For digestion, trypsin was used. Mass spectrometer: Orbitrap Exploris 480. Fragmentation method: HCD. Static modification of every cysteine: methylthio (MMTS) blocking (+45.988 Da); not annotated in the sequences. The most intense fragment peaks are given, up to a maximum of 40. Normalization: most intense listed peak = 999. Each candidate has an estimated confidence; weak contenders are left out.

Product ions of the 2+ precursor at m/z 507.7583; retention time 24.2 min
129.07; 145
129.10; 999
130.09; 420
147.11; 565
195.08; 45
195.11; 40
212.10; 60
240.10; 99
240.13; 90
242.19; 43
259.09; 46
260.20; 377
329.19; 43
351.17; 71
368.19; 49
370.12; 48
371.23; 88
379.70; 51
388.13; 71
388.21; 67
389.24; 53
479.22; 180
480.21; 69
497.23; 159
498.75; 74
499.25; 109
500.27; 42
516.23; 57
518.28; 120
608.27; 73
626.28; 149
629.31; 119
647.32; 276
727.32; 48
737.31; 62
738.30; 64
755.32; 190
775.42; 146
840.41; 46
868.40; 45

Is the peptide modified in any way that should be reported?
Yes. To be listed: cyclisation to pyroglutamate on the N-terminus.

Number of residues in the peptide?
8 residues in total.

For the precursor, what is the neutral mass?
First m/z − 1.00728, then × 2: 1013.502 Da.

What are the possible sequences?
(pyro)-QQKEEELK
Est. probability: 0.99

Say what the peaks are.
129.10 y(1)-H2O | 147.11 y(1) | 130.09 y(1)-NH3 | 260.20 y(2) | 647.32 y(5) | 755.32 b(6) | 479.22 b(4)-H2O | 497.23 b(4) | 626.28 b(5) | 775.42 y(6) | 518.28 y(4) | 629.31 y(5)-H2O | 499.25 p-NH3^2 | 240.10 b(2) | 371.23 y(3)-H2O | 498.75 p-H2O^2 | 608.27 b(5)-H2O | 351.17 b(3)-NH3 | 388.13 int(EEE) | 480.21 b(4)-NH3 | 388.21 y(6)^2 | 738.30 b(6)-NH3 | 737.31 b(6)-H2O | 212.10 a(2) | 516.23 int(KEEE) | 389.24 y(3) | 379.70 y(6)-NH3^2 | 368.19 b(3) | 727.32 a(6) | 370.12 int(EEE-H2O) | 840.41 a(7) | 259.09 int(EE) | 868.40 b(7) | 242.19 y(2)-H2O | 500.27 y(4)-H2O

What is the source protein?
V-type proton ATPase subunit C (AXG93_523s1180, A0A176VX99), residues 258 to 265; it is shared, with other genes numbering 1.

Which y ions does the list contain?
y1, y2, y3, y4, y5 and y6.